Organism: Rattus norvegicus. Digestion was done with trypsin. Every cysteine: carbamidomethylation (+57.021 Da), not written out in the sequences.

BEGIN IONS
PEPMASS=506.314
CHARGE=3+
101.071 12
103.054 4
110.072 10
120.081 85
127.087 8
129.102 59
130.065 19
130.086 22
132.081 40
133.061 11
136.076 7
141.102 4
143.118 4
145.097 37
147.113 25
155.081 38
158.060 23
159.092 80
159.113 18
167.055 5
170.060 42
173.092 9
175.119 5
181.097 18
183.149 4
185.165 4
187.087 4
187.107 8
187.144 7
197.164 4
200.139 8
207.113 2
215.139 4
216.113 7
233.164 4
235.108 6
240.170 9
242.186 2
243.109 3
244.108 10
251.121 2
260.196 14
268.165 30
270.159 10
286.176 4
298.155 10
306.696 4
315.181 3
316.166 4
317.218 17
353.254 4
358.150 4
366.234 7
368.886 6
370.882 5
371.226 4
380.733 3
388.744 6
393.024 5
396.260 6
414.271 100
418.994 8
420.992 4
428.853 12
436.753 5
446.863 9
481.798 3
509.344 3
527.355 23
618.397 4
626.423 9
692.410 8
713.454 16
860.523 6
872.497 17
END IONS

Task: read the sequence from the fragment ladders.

The precursor ion (m/z 506.314, charge 3+) has a neutral mass of 1515.920 Da.

y series, C-terminal end first, starting from the mass of water plus a proton (19.018):
y1 147.113: +128.095 = K
y2 260.196: +113.083 = L/I
y3 317.218: +57.022 = G
y4 414.271: +97.053 = P
y5 527.355: +113.084 = L/I
y6 626.423: +99.068 = V
y7 713.454: +87.031 = S
y8 860.523: +147.069 = F
Remaining mass between the last y ion and MH+: 656.40 = residues left unassigned

So far the sequence reads (656.40 Da)FSVLPGLK, with masses in place of the unread parts. Read L as L or I.

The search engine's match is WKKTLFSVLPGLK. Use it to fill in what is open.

The gap of 656.40 is WKKTL, calculated 656.401.
The peptide's calculated mass is 1515.918 Da.

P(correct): 0.99
Annotation: 120.081 imm F, 127.087 int. PG-CO, 129.102 y1-H2O+, 130.086 y1-NH3+, 147.113 y1+, 155.081 int. PG, 159.092 imm W, 159.113 y3++, 187.107 int. SV, 187.144 int. TL-CO, 207.113 int. FS-CO, 215.139 int. TL, 235.108 int. FS, 242.186 y2-H2O+, 260.196 y2+, 268.165 int. LPG, 298.155 b2-NH3+, 315.181 b2+, 317.218 y3+, 396.260 y4-H2O+, 414.271 y4+, 527.355 y5+, 626.423 y6+, 713.454 y7+, 860.523 y8+